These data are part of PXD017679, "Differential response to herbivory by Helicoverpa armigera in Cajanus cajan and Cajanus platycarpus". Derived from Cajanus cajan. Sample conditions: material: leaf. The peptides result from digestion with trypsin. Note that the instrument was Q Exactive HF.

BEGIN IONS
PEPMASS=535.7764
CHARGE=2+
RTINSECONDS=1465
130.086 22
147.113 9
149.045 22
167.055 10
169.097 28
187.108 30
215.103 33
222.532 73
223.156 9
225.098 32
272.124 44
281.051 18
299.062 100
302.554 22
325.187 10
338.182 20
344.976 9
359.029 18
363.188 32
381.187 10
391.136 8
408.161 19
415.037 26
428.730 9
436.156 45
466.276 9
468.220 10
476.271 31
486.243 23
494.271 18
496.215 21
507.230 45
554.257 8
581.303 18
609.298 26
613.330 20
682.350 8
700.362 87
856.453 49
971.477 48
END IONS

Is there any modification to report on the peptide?
No modification to report.

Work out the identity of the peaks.
y1 147.113; y3 363.188; y4 476.271; y5 613.330; y6 700.362; y8 856.453; y8^2 428.730; y9 971.477; y9^2 486.243; b2 215.103; b3 272.124; y1-17 130.086; y6-18 682.350; a2 187.108; int(SH) 225.098; int(SHL) 338.182; int(GVSH) 381.187

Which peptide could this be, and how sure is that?
VDGVSHLSEK, probability 99%